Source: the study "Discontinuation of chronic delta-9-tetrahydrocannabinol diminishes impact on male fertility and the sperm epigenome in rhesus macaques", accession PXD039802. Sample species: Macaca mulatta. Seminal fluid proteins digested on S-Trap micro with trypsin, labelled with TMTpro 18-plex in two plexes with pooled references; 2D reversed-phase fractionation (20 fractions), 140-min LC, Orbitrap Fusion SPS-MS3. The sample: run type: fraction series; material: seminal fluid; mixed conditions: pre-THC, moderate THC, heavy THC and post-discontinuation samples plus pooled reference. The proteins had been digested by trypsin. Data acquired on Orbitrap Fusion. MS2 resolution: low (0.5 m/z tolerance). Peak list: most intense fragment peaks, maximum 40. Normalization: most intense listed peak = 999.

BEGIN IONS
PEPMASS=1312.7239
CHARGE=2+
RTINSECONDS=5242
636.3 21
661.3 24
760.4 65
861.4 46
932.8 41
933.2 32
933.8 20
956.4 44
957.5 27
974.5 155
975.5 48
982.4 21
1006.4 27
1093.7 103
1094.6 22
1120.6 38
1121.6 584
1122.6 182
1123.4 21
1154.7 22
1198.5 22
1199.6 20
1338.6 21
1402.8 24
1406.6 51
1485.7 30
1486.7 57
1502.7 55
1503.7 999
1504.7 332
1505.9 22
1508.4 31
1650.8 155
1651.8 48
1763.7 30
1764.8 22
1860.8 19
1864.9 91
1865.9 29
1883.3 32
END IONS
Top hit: (tmtpro)-ASPTVTLFPPSSEELQANK(tmtpro) [uncertain, 50%]; else (tmtpro)-ATPSVTLFPPSSEELQANK(tmtpro) [uncertain, 50%]
Neutral mass: 2623.433 Da
Peak annotations, taking the likeliest candidate: 636.3 (y(3)), 661.3 (b(4)), 760.4 (b(5)), 861.4 (b(6)), 956.4 (b(7)-H2O), 974.5 (b(7)), 975.5 (b(7) 13C), 982.4 (y(15)²⁺), 1006.4 (y(6)), 1093.7 (a(8)), 1121.6 (b(8)), 1122.6 (b(8) 13C), 1402.8 (b(11)), 1406.6 (y(10)), 1485.7 (y(11)-H2O), 1486.7 (y(11)-NH3), 1503.7 (y(11)), 1504.7 (y(11) 13C), 1650.8 (y(12)), 1651.8 (y(12) 13C), 1763.7 (y(13)), 1764.8 (y(13) 13C), 1860.8 (b(15)), 1864.9 (y(14)), 1865.9 (y(14) 13C)